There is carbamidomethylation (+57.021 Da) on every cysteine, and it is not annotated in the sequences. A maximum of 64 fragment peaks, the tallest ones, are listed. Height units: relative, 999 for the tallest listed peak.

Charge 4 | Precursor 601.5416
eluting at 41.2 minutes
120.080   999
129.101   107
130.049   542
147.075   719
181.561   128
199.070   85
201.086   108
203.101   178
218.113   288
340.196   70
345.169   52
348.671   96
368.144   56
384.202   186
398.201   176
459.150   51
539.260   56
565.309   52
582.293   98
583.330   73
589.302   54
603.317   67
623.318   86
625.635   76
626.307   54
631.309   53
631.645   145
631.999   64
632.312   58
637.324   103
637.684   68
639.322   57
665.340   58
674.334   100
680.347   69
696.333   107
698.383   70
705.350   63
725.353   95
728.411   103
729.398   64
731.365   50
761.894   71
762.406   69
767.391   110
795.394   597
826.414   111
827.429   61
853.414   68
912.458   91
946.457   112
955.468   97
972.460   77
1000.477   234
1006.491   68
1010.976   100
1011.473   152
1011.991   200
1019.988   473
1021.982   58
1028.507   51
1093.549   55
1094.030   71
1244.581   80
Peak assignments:
y(1) 147.075
y(2) 218.113
b(6) 582.293
b(8) 696.333
b(8)^2+ 348.671
b(9) 795.394
b(9)^2+ 398.201
b(12) 1006.491
b(15)^2+ 705.350
b(16)^2+ 761.894
b(17)^2+ 826.414
b(18)^3+ 589.302
b(20)^2+ 955.468
b(20)^3+ 637.324
b(21)^2+ 1019.988
y(1)-NH3 130.049
y(2)-NH3 201.086
b(3)-H2O^2+ 120.080
b(14)-NH3^2+ 623.318
b(20)-H2O^2+ 946.457
b(21)-H2O^2+ 1010.976
b(21)-NH3^2+ 1011.473
internal-PGGK 340.196
Interpretation: AGKGMHGGVPGGKQFIENGSEFAQ (high, 99%)
Modifications: none
Elemental formula: C104H159N31O33S
Matched intensity: 60%
Cleavages seen: 12 of 23
Protein match: Extracellular glycoprotein lacritin (LACRT, Q9GZZ8)
Location: 102-125
Species: Homo sapiens
Observed mass: 2402.137 Da
Order not fixed by the main ion series: A1-H6, P10-G12, K13-F15, G19-S20

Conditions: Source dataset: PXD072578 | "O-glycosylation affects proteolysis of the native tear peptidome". Sample source (organism): Homo sapiens. The sample: material: tear fluid; extract: endogenous peptides (10 kDa filtrate). Sample preparation did not include digestion with a protease. The instrument was Orbitrap Eclipse, and the fragmentation method was HCD.